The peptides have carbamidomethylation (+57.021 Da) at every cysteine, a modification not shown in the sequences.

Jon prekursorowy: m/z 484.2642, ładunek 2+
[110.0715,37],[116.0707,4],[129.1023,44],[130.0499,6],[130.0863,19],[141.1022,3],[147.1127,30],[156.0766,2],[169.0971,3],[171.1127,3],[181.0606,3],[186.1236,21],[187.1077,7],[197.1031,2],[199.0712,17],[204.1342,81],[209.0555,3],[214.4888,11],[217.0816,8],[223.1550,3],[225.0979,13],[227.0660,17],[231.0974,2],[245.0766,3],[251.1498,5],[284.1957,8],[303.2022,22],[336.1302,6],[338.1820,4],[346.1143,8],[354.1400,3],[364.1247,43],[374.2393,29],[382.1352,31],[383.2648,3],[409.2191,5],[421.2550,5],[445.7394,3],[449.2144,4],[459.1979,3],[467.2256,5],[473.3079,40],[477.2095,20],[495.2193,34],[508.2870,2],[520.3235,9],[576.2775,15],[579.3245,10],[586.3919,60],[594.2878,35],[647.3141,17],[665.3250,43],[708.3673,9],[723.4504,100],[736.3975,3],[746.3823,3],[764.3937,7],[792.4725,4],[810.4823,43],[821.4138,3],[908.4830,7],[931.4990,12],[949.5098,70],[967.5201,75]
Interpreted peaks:
- H immonium, 110.0715
- y(1)-H2O, 129.1023
- b(1), 130.0499
- y(1)-NH3, 130.0863
- y(1), 147.1127
- a(2), 217.0816
- internal HI-CO, 223.1550
- b(2)-H2O, 227.0660
- b(2), 245.0766
- internal HI, 251.1498
- a(3), 354.1400
- b(3)-H2O, 364.1247
- y(3), 374.2393
- b(3), 382.1352
- a(4), 467.2256
- y(4), 473.3079
- b(4)-H2O, 477.2095
- b(4), 495.2193
- b(5)-H2O, 576.2775
- y(5), 586.3919
- b(5), 594.2878
- y(6), 723.4504
- b(7), 821.4138
- p, 967.5201
Shortlist: {"[Acetyl]-SDHIVVQK": "80%"}
Neutral mass: 966.514 Da

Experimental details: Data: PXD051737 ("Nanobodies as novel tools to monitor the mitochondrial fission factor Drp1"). Species sampled: Homo sapiens. Recorded for this sample: strain: U2OS; material: cell lysate pull-down (bound fraction); extract: nanotrap immunoprecipitation. Proteins were cut into peptides with trypsin. The instrument was Q Exactive HF. Where isotope peaks gave a fragment's charge, it was converted to its singly charged m/z.